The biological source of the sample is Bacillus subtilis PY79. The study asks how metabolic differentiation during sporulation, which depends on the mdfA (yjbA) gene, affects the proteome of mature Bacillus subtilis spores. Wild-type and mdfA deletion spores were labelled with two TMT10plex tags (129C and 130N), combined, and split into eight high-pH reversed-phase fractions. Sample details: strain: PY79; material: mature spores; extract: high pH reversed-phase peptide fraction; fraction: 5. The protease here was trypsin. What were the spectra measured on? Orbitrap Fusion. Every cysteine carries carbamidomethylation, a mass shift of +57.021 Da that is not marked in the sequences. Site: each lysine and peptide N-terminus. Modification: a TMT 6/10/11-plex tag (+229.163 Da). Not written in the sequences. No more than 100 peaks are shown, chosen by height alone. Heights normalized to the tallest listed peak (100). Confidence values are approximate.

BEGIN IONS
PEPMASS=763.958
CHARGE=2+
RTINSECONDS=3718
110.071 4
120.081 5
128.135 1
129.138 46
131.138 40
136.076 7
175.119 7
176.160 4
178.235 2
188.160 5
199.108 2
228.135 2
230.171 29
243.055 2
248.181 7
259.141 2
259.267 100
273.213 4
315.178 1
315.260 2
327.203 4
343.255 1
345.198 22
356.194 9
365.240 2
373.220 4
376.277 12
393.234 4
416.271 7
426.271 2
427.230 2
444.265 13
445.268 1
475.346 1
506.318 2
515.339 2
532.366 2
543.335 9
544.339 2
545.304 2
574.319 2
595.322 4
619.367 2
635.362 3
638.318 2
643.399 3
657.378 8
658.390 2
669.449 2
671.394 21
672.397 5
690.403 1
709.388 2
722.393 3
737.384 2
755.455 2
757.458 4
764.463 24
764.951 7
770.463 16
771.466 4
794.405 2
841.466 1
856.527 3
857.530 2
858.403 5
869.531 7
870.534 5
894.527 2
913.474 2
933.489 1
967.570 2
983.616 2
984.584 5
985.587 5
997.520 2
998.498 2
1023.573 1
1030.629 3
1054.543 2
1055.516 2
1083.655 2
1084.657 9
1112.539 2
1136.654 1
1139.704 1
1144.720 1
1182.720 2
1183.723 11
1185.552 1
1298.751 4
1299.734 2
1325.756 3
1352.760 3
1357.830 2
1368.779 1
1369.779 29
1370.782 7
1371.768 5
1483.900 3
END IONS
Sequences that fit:
  DVVQVVITAPTR (confidence 99%)
Modifications: only the fixed ones
Monoisotopic mass: 1525.9031 Da
Matched intensity: 46%
Bond coverage: 10 of 11
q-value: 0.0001
Order taken from the database: P10-T11
What each peak is:
129.138	tag reporter
131.138	tag reporter
230.171	cleaved tag
345.198	b1
671.394	b4
770.463	b5
444.265	b2
356.194	y3-NH3
543.335	b3
175.119	y1
869.531	b6
416.271	a2
870.534	b6 13C
984.584	y9
985.587	y9 13C
672.397	b4 13C
327.203	int VVQ
757.458	y7
771.466	b5 13C
373.220	y3
856.527	y8
643.399	a4
658.390	y6
545.304	y5
857.530	y8 13C
427.230	y4-NH3
1083.655	b8
1182.720	y11
515.339	a3
544.339	b3 13C
259.141	y2-NH3
426.271	int VVQV
445.268	b2 13C
128.135	tag reporter
Likely interfering peptide: YLESFQGVK, charge 2, m/z 764.94; its peaks: y1 376.277, y2 475.346, b2 506.318, y3 532.366, b3 635.362, b4 722.393, y6 894.527, b6 997.520, y7 1023.573, b7 1054.543, y8 1136.654